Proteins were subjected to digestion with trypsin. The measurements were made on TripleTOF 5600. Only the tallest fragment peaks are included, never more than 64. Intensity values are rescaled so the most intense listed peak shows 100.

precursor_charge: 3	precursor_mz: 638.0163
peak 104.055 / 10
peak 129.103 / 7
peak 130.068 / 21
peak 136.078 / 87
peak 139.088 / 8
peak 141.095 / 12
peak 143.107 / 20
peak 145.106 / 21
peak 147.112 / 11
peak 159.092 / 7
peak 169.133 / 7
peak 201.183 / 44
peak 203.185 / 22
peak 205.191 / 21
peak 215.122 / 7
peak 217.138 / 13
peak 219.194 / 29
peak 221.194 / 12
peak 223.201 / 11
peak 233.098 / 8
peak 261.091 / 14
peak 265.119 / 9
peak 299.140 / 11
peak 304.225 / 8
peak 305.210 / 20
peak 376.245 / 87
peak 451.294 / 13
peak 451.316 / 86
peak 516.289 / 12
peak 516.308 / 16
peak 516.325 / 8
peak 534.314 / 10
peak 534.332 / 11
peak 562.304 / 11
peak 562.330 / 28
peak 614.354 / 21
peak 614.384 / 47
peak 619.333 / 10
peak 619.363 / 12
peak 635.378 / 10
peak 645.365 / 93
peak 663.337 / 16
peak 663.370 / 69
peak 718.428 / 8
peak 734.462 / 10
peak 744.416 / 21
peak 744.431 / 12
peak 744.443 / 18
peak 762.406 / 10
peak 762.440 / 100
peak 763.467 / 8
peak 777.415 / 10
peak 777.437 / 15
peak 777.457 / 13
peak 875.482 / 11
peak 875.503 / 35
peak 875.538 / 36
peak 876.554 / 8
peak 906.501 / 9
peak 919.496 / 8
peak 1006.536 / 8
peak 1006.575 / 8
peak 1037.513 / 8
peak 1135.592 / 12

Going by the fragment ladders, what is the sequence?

The precursor's neutral mass is 1911.027 Da, given m/z 638.0163 and charge 3+.

Series: y; read from: C-terminus; start: water plus a proton (19.018):
y1 451.316: +432.298 = K(+304.21)
y2 614.384: +163.068 = Y
y3 777.437: +163.053 = Y
y5 1037.513: +260.076 = maybe E + M; order not shown
The gap from the last y ion to the whole peptide (MH+) is 874.52, which corresponds to a gap of unknown composition

b series (read from the N-terminus; start 1.007, a proton):
b1 376.245: +375.238 = A with the terminal +304.21
b2 562.330: +186.085 = W
b3 663.370: +101.040 = T
b4 762.440: +99.070 = V
b5 875.538: +113.098 = L/I
b6 1006.575: +131.037 = M

Across the two ladders, b 1006.575 to the complement of y 777.437: 129.03 = E

The match is (+304.21)-AWTVLMEYYK(+304.21) (calculated mass 1911.043 Da). Telling L from I takes more than these masses.

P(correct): 99%
Identified fragments:
762.440  b4
645.365  b3-H2O
136.078  imm Y
376.245  b1
451.316  y1
663.370  b3
614.384  y2
875.538  b5
562.330  b2
305.210  cleaved tag
777.437  y3
261.091  int. ME
1135.592  b7
744.431  b4-H2O
534.332  a2
635.378  a3
104.055  imm M
906.501  y4
1037.513  y5
1006.575  b6
159.092  imm W